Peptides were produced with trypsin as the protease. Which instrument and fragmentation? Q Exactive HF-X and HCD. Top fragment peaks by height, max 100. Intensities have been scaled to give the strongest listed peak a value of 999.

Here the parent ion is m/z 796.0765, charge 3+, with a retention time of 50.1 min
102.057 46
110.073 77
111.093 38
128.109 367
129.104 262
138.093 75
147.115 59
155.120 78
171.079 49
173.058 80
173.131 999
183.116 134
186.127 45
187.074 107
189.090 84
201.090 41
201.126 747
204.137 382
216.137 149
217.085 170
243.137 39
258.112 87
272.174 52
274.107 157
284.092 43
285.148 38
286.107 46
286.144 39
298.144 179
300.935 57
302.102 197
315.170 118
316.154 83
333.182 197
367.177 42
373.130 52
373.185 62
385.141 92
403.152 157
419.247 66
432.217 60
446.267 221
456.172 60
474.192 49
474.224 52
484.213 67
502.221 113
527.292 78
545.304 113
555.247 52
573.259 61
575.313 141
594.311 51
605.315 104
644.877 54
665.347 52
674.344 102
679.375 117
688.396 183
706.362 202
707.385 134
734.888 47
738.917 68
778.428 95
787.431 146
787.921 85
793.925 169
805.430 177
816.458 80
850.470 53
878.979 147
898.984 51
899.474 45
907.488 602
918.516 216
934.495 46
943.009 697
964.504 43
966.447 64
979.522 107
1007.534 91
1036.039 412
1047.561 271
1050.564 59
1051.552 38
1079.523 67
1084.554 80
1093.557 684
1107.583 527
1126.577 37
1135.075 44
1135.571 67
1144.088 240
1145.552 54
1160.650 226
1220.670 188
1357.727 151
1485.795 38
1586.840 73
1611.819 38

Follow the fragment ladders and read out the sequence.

The precursor is at m/z 796.0765, its charge is 3+, and its neutral mass is 2385.208 Da.

The y ions, taken from the C-terminus, build up from water plus a proton (19.018):
y1 147.115: +128.097 = K
y2 204.137: +57.022 = G
y3 333.182: +129.045 = E
y4 446.267: +113.085 = L/I
y5 575.313: +129.046 = E
y6 688.396: +113.083 = L/I
y7 816.458: +128.062 = Q
y8 979.522: +163.064 = Y
y9 1050.564: +71.042 = A
y10 1107.583: +57.019 = G
y11 1220.670: +113.087 = L/I
y12 1357.727: +137.057 = H
y13 1485.795: +128.068 = Q
y14 1586.840: +101.045 = T
Between the last y ion and the whole peptide (MH+): 799.37 = a stretch of undetermined residues

From a start of one proton (1.007), the b ions read from the N-terminal end:
b2 201.126: +200.119 = perhaps L/I + S, or T + V (order unknown)
b3 316.154: +115.028 = D
b ion 502.221: +186.067 = perhaps W, or A + D, or E + G (order unknown)
b ion 573.259: +71.038 = A

The complement of y 1586.840 lies 227.12 from b 573.259: perhaps A + R, or L/I + N, or Q + V (order unknown)

So far the sequence reads [200.119 Da]D[186.067 Da]A[227.12 Da]TQHLGAYQLELEGK, with masses in place of the unread parts. Read L as L or I.

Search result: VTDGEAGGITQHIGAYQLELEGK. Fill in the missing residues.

Gap 200.119 -> VT (200.116)
Gap 186.067 -> GE (186.064)
Gap 227.12 -> GGI (227.127)
Whole peptide: calculated 2385.181 Da, measured 2385.208.

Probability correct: 0.99
Marked peaks:
mz,ion
147.115,y1
204.137,y2
333.182,y3
446.267,y4
575.313,y5
688.396,y6
816.458,y7
979.522,y8
1050.564,y9
1107.583,y10
1220.670,y11
1357.727,y12
679.375,y12^2
1485.795,y13
1586.840,y14
793.925,y14^2
850.470,y15^2
878.979,y16^2
907.488,y17^2
943.009,y18^2
1007.534,y19^2
1036.039,y20^2
1093.557,y21^2
1144.088,y22^2
201.126,b2
316.154,b3
502.221,b5
573.259,b6
129.104,y1-H2O
186.127,y2-H2O
315.170,y3-H2O
734.888,y13-NH3^2
898.984,y17-NH3^2
934.495,y18-NH3^2
1084.554,y21-H2O^2
1135.075,y22-H2O^2
1135.571,y22-NH3^2
183.116,b2-H2O
298.144,b3-H2O
484.213,b5-H2O
555.247,b6-H2O
173.131,a2
474.224,a5
173.058,internal-DG
187.074,internal-GE
201.090,internal-EA
243.137,internal-LE
258.112,internal-GEA
274.107,internal-TDG
284.092,internal-DGE-H2O
302.102,internal-DGE
367.177,internal-TQH
403.152,internal-TDGE
102.057,imm E
110.073,imm H
Probably co-isolated: DTSKLELVTGEFPR, charge 2, m/z 796.43; its peaks: b2 217.085, y2 272.174, y3 419.247, b4 432.217, b5 545.304, y5 605.315, b6 674.344, y6 706.362, b7 787.431, y7 805.430, y8 918.516, y9 1047.561, y10 1160.650